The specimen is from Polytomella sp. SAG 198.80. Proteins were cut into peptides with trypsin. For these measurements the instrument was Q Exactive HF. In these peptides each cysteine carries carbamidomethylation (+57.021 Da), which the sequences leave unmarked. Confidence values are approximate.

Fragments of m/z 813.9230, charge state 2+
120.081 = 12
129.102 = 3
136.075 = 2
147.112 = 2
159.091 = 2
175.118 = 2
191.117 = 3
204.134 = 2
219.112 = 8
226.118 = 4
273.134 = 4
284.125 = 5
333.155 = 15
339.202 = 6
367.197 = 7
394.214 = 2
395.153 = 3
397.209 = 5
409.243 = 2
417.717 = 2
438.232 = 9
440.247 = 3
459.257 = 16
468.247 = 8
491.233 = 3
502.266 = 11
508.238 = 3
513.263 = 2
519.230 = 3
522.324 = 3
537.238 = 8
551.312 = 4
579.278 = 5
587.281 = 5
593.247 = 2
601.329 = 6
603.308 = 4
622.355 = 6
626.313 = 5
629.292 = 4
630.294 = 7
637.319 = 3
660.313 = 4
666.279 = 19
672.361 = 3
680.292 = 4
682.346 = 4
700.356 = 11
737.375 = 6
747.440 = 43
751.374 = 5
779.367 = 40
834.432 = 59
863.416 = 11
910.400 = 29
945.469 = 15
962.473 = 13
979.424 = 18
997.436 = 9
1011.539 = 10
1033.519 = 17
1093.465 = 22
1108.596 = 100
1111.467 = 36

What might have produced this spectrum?
FANWPTYPQLYVK, almost certain, 99%

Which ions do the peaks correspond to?
120.081 imm(F), 129.102 y1-H2O, 136.075 imm(Y), 147.112 y1, 159.091 imm(W), 191.117 a2, 219.112 b2, 333.155 b3, 339.202 int(PQL), 409.243 y3, 502.266 int(YPQL), 519.230 b4, 522.324 y4, 587.281 int(PTYPQ), 601.329 int(PQLYV), 747.440 y6, 1011.539 y8, 1108.596 y9
Looks chimeric with: VANHDELMSNFFAQPDALAYGK/3 at m/z 813.38, with 204.134 y2, 367.197 y3, 438.232 y4, 537.238 b5, 622.355 y6, 666.279 b6, 737.375 y7, 779.367 b7, 834.432 y8, 910.400 b8, 997.436 b9